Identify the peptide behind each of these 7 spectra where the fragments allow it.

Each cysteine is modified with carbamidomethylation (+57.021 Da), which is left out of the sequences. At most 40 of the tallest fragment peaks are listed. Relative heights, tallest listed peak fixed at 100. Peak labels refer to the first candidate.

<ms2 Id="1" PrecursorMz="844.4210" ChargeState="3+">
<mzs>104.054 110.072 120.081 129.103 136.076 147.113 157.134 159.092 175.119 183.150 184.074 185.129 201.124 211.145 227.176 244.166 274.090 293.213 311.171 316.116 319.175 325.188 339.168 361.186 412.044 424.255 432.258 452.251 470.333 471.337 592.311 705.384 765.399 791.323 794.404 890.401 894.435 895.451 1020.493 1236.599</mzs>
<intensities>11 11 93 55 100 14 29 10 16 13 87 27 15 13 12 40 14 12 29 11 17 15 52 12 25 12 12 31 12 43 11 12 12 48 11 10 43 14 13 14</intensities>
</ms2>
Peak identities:
ion	m/z
imm M	104.05
imm F	120.08
y1-18	129.10
imm Y	136.08
y1	147.11
y2	244.17
internal DEA	316.12
b3	361.19
y5	592.31
y6	705.38
y9	1020.49
Top candidate: FVNLLM[Oxidation]NDATYVLDEALSNFPK isolated at M+1 (low, 60%); FVNLLM[Oxidation]N[Deamidated]DATYVLDEALSNFPK (very low, 15%); another sequence or form (very low, 25%)

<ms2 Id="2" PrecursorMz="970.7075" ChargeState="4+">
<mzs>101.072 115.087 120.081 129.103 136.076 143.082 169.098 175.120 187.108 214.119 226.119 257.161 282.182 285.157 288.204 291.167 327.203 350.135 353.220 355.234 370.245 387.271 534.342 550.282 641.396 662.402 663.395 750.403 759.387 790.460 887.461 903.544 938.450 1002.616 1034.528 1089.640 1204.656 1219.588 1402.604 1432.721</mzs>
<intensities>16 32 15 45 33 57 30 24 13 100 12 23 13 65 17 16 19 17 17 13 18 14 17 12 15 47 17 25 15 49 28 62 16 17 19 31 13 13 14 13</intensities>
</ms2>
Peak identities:
ion	m/z
imm Q	101.07
a2	115.09
imm F	120.08
y1-18	129.10
b2	143.08
b3	214.12
a4	257.16
b4	285.16
y3	291.17
internal AAAL	327.20
y6	550.28
y8	750.40
y15^2	759.39
b10	887.46
y18^2	938.45
y10	1034.53
Top candidate: AAAALSSLDSNREDESSAQVDQDAVQNAFHSLSTAGSK isolated at M+2 (medium, 70%); AAAALSSLDSN[Deamidated]REDESSAQVDQDAVQNAFHSLSTAGSK isolated at M+1 (very low, 15%); another sequence or form (very low, 15%)
From protein: Nascent polypeptide-associated complex subunit alpha-like UBA domain-containing protein (NCU02784, Q7SD78); Protein's organism: Neurospora crassa

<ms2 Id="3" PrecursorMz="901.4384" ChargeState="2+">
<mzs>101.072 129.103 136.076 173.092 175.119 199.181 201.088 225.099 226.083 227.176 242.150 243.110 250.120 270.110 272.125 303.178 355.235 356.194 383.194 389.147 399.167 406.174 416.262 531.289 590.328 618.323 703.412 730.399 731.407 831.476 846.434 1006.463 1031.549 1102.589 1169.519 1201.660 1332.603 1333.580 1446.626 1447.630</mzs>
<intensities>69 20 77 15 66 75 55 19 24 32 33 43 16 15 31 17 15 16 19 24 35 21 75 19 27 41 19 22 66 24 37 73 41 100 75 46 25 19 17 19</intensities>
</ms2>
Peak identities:
ion	m/z
imm Q	101.07
imm Y	136.08
y1	175.12
a2	199.18
b2	227.18
internal LQ	242.15
internal QN	243.11
y2	303.18
b3	355.24
internal LQN	356.19
internal CDL	389.15
internal QNY	406.17
y3	416.26
y4	531.29
y5	618.32
y6	731.41
y7	846.43
y8	1006.46
y9	1169.52
y10	1332.60
y11	1446.63
y11 13C	1447.63
Top candidate: ILQNYYCDLSDLQR isolated at M+1 (high, 98%)
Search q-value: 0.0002; From protein: TATA-binding protein-associated factor mot1 (crf8-1, U9W3M5); Protein's organism: Neurospora crassa

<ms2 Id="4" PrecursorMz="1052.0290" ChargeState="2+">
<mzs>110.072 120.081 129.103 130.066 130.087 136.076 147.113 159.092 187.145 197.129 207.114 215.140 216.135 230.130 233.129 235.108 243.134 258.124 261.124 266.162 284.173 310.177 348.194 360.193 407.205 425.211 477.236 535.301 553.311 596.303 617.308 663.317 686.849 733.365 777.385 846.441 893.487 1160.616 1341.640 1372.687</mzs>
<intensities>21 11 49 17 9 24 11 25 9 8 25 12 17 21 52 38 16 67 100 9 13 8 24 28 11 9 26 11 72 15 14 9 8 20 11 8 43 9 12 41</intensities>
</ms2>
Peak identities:
ion	m/z
imm H	110.07
y1-18	129.10
y1-17	130.09
imm Y	136.08
y1	147.11
imm W	159.09
a2	230.13
b2	258.12
y2	310.18
internal PYV	360.19
y5	596.30
y12^2	686.85
y6	733.37
y7	846.44
y10	1160.62
y12	1372.69
Top candidate: WALPYVPDSNLLHGQTYK isolated at M+1 (fairly high, 90%)
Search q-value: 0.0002; From protein: Mannose-1-phosphate guanyltransferase (NCU02414, Q7S4E5); Protein's organism: Neurospora crassa

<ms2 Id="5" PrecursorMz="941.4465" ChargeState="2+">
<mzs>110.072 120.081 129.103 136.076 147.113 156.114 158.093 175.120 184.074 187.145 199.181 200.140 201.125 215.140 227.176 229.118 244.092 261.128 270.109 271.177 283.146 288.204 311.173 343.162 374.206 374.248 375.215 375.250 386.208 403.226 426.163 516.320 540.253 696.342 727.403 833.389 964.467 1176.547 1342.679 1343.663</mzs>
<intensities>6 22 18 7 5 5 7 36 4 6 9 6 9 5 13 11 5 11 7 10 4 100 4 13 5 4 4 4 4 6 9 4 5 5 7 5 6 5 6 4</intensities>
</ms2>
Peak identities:
ion	m/z
imm F	120.08
y1-17	158.09
y1	175.12
internal IT-28	187.15
a2	201.13
internal IT	215.14
b2	229.12
internal EN	244.09
y2-17	271.18
y2	288.20
b3	343.16
y3-17	386.21
y3	403.23
y4	516.32
y10	1176.55
Top candidate: VENITFGEETEDLDLR isolated at M+2 (fairly high, 85%); another sequence or form (very low, 15%)
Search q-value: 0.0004; From protein: Ubiquinone biosynthesis monooxygenase COQ6, mitochondrial (COQ6, Q7SHS8); Protein's organism: Neurospora crassa

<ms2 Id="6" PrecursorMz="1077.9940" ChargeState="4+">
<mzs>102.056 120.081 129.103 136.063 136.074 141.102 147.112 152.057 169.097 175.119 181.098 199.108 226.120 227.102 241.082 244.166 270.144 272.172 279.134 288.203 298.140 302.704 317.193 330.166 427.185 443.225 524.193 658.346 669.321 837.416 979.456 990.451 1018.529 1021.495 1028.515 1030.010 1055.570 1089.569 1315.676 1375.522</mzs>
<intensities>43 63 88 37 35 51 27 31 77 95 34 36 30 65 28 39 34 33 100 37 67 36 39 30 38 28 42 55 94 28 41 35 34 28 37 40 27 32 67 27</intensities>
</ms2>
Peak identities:
ion	m/z
imm E	102.06
b2-18^2	120.08
y1-18	129.10
y1	147.11
internal PAT	270.14
internal APE	298.14
internal TLD	330.17
internal EPAE	427.19
b4	443.23
y11^2	658.35
b6	669.32
b8	837.42
y9	1089.57
y11	1315.68
Top candidate: KQDAPEPAEEST[Phospho]PATNSTEEDSVTLDVAPEQEEVETVKK isolated at M+1 (very low, 30%); KQDAPEPAEES[Phospho]TPATNSTEEDSVTLDVAPEQEEVETVKK isolated at M+1 (very low, 20%); another sequence or form (low, 50%)

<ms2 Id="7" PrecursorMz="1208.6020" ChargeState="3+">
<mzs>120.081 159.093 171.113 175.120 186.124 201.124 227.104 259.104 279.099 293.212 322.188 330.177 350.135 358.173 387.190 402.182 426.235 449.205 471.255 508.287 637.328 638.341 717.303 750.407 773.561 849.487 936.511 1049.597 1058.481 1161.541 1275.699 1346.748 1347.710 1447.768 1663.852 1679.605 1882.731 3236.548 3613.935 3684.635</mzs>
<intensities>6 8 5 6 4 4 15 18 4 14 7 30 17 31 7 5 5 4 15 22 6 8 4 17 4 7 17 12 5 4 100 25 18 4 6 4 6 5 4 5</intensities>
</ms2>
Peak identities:
ion	m/z
imm F	120.08
imm W	159.09
internal IG	171.11
y1	175.12
internal VT	201.12
internal PE	227.10
b3	259.10
y2	322.19
a4	330.18
b4	358.17
internal TGLD	387.19
b5	471.26
y4	508.29
y5	637.33
y11^2	638.34
y6	750.41
y7	849.49
y8	936.51
y9	1049.60
y11	1275.70
y12	1346.75
y13	1447.77
y15	1663.85
Top candidate: GSNVIGGGMVVNDWMAVTGLDTTAPELSVIESVFR isolated at M+2 (medium, 70%); GSNVIGGGMVVN[Deamidated]DWMAVTGLDTTAPELSVIESVFR isolated at M+1 (very low, 20%)
From protein: Eukaryotic translation initiation factor 6 (tif-6, Q7S2W6); Protein's organism: Neurospora crassa

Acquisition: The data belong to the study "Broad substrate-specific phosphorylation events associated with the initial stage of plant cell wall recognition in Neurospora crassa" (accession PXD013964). organism=Neurospora crassa. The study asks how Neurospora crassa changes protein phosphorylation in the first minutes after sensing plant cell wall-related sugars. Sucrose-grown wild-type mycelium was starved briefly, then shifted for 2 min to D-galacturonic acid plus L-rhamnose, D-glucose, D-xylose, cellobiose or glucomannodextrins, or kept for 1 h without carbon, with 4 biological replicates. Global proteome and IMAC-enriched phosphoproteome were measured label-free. The protease used was trypsin. Recorded on Q Exactive.